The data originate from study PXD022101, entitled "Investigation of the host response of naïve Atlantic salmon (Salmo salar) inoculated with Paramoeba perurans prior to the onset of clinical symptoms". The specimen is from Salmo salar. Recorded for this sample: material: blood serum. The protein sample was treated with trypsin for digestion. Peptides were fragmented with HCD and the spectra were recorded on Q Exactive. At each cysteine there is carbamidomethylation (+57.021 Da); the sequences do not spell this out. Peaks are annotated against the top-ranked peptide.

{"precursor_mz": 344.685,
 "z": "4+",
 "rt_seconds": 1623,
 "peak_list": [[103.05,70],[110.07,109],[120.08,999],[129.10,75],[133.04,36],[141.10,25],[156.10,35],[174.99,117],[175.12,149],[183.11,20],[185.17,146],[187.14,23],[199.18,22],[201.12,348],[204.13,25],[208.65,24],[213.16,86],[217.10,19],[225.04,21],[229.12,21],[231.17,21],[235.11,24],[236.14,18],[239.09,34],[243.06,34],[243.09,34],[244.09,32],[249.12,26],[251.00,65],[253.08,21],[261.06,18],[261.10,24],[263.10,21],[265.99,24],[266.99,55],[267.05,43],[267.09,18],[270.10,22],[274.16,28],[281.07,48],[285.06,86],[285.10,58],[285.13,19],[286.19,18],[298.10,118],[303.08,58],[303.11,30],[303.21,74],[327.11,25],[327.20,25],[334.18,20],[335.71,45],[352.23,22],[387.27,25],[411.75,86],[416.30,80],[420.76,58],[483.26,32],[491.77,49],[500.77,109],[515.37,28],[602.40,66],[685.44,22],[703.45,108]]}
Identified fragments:
m/z 110.07: imm H
m/z 120.08: imm F
m/z 133.04: imm C(cam)
m/z 175.12: y1
m/z 185.17: internal VL-CO
m/z 201.12: internal DI-CO
m/z 208.65: y3^2
m/z 213.16: internal VL
m/z 229.12: internal DI
m/z 235.11: a2
m/z 263.10: b2
m/z 270.10: internal CH-CO
m/z 286.19: y2-NH3
m/z 298.10: internal CH
m/z 303.21: y2
m/z 334.18: y8^3
m/z 352.23: y6^2
m/z 411.75: y7-H2O^2
m/z 416.30: y3
m/z 420.76: y7^2
m/z 491.77: y8-H2O^2
m/z 500.77: y8^2
m/z 515.37: y4
m/z 602.40: y5
m/z 685.44: y6-H2O
m/z 703.45: y6
Match: FDICHTSVLKR
Chance of being right: 0.99
Modifications: only the fixed ones | Intensity explained: 67% | Backbone bonds with an ion: 9 of 10 | Stretches of unproven order: F1-D2